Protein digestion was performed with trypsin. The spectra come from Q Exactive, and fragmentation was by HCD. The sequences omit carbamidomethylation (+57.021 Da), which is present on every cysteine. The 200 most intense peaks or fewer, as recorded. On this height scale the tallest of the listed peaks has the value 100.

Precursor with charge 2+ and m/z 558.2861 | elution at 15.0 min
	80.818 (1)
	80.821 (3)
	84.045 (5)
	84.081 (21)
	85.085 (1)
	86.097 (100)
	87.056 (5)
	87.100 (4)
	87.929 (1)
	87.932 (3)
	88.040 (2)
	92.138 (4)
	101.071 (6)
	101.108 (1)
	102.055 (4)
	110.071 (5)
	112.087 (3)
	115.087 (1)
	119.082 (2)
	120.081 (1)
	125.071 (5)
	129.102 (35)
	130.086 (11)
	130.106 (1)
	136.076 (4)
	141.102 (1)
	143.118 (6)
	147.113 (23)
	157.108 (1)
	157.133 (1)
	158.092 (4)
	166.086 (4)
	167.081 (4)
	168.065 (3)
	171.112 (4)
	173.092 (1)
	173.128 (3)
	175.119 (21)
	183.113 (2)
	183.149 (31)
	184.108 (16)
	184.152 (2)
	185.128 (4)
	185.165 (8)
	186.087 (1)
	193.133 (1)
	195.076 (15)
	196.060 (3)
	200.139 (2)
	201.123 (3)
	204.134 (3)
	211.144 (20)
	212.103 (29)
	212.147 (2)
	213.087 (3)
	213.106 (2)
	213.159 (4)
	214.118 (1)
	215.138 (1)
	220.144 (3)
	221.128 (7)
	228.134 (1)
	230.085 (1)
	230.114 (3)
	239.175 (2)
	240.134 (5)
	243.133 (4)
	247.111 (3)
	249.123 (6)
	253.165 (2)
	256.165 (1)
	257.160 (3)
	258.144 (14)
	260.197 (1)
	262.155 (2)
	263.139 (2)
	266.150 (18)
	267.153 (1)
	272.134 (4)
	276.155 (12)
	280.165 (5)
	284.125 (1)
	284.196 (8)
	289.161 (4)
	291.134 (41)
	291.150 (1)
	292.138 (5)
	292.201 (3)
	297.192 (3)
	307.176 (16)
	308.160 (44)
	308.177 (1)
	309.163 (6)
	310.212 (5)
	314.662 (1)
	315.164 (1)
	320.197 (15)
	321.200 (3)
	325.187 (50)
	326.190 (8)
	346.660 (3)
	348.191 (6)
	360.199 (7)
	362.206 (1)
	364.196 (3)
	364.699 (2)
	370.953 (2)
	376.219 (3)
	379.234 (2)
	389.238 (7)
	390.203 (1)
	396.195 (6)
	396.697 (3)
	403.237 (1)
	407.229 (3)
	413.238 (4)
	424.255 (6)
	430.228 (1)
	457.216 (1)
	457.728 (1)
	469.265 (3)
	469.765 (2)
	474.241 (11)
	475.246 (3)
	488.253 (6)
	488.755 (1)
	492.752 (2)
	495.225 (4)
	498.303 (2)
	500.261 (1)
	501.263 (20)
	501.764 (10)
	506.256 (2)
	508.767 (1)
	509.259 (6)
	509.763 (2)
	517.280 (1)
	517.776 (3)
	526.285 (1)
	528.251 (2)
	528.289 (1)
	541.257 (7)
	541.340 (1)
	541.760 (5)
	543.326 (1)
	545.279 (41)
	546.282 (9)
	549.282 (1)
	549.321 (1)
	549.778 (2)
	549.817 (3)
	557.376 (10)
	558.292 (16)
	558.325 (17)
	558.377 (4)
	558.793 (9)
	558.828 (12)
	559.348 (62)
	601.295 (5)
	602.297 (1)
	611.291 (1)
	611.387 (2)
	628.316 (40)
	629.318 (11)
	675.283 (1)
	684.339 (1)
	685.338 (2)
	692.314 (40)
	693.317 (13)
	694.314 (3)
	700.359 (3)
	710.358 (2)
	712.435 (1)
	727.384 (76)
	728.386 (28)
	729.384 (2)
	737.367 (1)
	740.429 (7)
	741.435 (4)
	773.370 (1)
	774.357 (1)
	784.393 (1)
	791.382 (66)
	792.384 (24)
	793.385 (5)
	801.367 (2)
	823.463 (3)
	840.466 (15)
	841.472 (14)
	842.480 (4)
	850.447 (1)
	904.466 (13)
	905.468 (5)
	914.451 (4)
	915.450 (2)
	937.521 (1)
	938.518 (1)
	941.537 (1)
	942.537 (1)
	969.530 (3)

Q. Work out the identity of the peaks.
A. y_1+ +R (175.119); y_2+ +N (289.161); y_3+ +A (360.199); y_4+ +N (474.241); y_5+ +A (545.279); y_6+ +M[Oxidation] (692.314); y_6++ (346.660); y_7+ +V (791.382); y_7++ (396.195); y_8+ +I (904.466); y_9++ +P (501.263); b_2+ +NP (212.103); b_3+ +I (325.187); b_4+ +V (424.255); y_1-H2O+ (157.108); y_1-NH3+ (158.092); y_2-NH3+ (272.134); y_4-NH3+ (457.216); y_5-NH3+ (528.251); y_6-CH4SO+ (628.316); y_6-NH3+ (675.283); y_6-CH4SO++ (314.662); y_7-CH4SO+ (727.384); y_7-NH3+ (774.357); y_7-CH4SO++ (364.196); y_8-CH4SO+ (840.466); y_9-CH4SO+ (937.521); y_9-CH4SO++ (469.265); y_9-NH3++ (492.752); b_2-NH3+ (195.076); b_3-H2O+ (307.176); b_3-NH3+ (308.160); b_4-NH3+ (407.229); a_1+ (87.056); a_2+ (184.108); a_3+ (297.192); parent-CH4SO++ (526.285); parent-H2O++ (549.282); internal PI-CO (183.149); internal IV-CO (185.165); internal AN (186.087); internal PI (211.144); internal IV (213.159); internal VM[Oxidation] (247.111); internal PIV (310.212); Imm-L/I (86.097); Imm-R-NH3 (112.087); Imm-L/I iso1 (87.100); internal PI-CO iso1 (184.152); internal PI iso1 (212.147); b_2+ iso1 (213.106); b_3-H2O+ iso1 (308.177); b_3-NH3+ iso1 (309.163); y_6-CH4SO++ iso1 (315.164); b_3+ iso1 (326.190); y_7-CH4SO++ iso1 (364.699); y_7++ iso1 (396.697); y_9-CH4SO++ iso1 (469.765); y_4+ iso1 (475.246); y_9++ iso1 (501.764); y_5+ iso1 (546.282); y_6-CH4SO+ iso1 (629.318); y_6+ iso1 (693.317); y_6+ iso2 (694.314); y_7-CH4SO+ iso1 (728.386); y_7-CH4SO+ iso2 (729.384); y_7+ iso1 (792.384); y_7+ iso2 (793.385); y_8-CH4SO+ iso1 (841.472); y_8-CH4SO+ iso2 (842.480); y_8+ iso1 (905.468); y_9-CH4SO+ iso1 (938.518)

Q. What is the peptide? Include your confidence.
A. NPIVM[Oxidation]ANANR (almost certain, 99%)

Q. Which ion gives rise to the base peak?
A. m/z 86.097 is Imm-L/I: the immonium ion of leucine or isoleucine.

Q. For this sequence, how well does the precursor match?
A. With a calculated m/z of 558.2849, the error comes to +2.1 ppm.

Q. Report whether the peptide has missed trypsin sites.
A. Missed cleavages: none.